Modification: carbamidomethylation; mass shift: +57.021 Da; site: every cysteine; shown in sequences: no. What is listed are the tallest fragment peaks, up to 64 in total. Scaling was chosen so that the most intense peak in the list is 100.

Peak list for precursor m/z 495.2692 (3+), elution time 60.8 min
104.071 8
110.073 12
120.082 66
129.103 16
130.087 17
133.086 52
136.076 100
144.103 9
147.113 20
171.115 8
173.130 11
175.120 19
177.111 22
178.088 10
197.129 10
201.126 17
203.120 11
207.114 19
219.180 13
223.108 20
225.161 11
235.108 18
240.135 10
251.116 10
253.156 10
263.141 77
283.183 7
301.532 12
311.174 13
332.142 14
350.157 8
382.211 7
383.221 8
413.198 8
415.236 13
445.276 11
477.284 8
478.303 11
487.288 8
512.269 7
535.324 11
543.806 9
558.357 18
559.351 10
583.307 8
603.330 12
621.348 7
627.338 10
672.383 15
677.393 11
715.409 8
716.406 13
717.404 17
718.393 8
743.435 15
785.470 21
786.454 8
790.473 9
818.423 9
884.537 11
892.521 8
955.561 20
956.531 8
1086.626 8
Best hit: YSFMAVIHFAGLK
Estimated probability: 0.99
Other possibilities: n/a
Modified residues: none; Theoretical neutral mass: 1482.7693 Da; Explained intensity: 37%; Bonds covered: 7 of 12; Order taken from the database: Y1-F3, F9-L12
Peaks accounted for:
* 136.076 = immonium Y
* 120.082 = immonium F
* 785.470 = y7
* 955.561 = y9
* 147.113 = y1
* 223.108 = a2
* 130.087 = y1-NH3
* 129.103 = y1-H2O
* 672.383 = y6
* 415.236 = internal MAVI
* 110.073 = immonium H
* 535.324 = y5
* 884.537 = y8
* 543.806 = y10++
* 350.157 = internal FMA
* 1086.626 = y10

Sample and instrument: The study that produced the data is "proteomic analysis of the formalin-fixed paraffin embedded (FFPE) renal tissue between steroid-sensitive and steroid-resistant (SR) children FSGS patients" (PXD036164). Biological source: Homo sapiens. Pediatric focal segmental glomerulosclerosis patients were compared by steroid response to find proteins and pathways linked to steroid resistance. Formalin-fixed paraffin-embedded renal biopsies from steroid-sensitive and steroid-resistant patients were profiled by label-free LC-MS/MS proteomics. Sample conditions: material: kidney biopsy, formalin-fixed paraffin-embedded; clinical group: focal segmental glomerulosclerosis (children). The protease used was trypsin. The mass spectrometer used was Q Exactive HF, with HCD as the fragmentation method.